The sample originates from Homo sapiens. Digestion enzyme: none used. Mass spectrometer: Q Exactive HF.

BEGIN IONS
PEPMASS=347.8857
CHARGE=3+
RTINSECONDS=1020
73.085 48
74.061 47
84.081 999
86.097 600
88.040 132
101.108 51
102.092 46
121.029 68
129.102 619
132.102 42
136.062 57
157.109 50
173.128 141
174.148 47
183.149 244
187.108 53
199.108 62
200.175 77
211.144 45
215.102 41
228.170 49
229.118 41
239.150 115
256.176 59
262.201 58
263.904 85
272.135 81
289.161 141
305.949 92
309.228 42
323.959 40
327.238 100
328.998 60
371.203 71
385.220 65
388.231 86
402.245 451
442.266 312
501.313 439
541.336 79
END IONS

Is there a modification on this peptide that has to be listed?
No, nothing to report.

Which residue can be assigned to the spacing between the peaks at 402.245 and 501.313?
Delta = 99.068; match: valine (V) (residue mass 99.068).

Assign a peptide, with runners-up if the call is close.
KVVDVVRNL (firm, 99%)

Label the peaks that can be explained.
84.081 → immonium K-NH3
86.097 → immonium L/I
402.245 → y3
501.313 → y4
442.266 → b4
88.040 → immonium D
327.238 → b3
541.336 → b5
200.175 → a2
385.220 → y3-NH3
256.176 → internal VR
187.108 → internal VD-CO
101.108 → a1
228.170 → b2
211.144 → b2-NH3
309.228 → b3-H2O
132.102 → y1
229.118 → y2-NH3
215.102 → internal VD

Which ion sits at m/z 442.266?
Ion: b4. m/z: 442.266. Corresponds to the first 4 residues (KVVD), charge 1+.

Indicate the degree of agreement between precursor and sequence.
The calculated m/z is 347.8854, so the error is +1.0 ppm.

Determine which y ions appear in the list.
y1, y3 and y4.